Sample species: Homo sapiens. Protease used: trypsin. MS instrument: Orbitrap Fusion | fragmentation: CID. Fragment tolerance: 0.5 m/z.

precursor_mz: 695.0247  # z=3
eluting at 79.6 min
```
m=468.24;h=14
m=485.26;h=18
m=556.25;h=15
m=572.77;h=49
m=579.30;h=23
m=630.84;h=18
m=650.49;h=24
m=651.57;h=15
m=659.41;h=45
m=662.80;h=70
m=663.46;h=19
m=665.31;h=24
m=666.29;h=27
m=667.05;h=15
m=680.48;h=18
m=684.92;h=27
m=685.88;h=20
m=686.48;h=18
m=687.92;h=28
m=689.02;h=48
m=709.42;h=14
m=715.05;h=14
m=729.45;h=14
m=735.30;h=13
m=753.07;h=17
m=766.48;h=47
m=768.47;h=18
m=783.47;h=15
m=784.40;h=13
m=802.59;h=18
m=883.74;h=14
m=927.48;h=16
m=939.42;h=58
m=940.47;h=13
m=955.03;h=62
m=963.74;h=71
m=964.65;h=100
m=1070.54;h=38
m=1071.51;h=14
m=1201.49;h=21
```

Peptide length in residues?
18 amino acid residues.

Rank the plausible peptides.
{"[+229.1629]-SYVSSGEMMVGGLAPGRR": "very strong"}

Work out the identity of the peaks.
b17++ (955.03), b7 (939.42), y11++ (572.77), precursor-H2O+++ (689.02), b8 (1070.54), b4 (666.29), b3 (579.30), b9 (1201.49), y16++ (802.59), y4 (485.26), y15++ (753.07), y8 (783.47), y5 (556.25), y14++ or y7-NH3 (709.42), y4-NH3 (468.24), b8 isotope (1071.51), b5-H2O (735.30), b7 isotope (940.47)

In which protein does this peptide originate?
Glial fibrillary acidic protein (GFAP, P14136), residues 13 to 30.